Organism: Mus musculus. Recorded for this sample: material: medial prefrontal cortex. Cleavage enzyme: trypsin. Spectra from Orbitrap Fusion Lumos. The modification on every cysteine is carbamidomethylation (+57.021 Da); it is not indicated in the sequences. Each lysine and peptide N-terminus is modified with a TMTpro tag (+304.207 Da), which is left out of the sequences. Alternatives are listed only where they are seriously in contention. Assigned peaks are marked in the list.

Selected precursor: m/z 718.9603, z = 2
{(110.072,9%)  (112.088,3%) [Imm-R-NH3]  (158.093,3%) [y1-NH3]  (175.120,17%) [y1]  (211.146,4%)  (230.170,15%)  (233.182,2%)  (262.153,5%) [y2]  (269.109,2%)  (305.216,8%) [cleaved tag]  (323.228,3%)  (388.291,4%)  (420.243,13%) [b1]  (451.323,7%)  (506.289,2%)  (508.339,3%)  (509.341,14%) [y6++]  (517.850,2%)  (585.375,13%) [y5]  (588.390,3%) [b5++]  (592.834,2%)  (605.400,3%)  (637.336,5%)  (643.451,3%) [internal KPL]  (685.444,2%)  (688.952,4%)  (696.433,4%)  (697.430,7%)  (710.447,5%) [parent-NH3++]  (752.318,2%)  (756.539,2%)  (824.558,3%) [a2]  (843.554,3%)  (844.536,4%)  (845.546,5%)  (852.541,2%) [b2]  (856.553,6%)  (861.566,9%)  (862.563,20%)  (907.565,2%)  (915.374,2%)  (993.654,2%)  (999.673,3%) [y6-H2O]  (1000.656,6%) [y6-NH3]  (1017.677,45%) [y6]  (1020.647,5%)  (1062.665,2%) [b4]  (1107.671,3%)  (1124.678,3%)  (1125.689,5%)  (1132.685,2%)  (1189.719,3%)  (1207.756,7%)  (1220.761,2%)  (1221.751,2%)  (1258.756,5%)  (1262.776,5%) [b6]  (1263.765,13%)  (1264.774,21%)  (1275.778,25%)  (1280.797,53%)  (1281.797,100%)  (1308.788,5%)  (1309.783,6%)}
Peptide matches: {"DKPLISR": "90%"}
Theoretical neutral mass: 1435.9008 Da; Explained intensity: 28%; Residues whose order the peaks leave open: P3-L4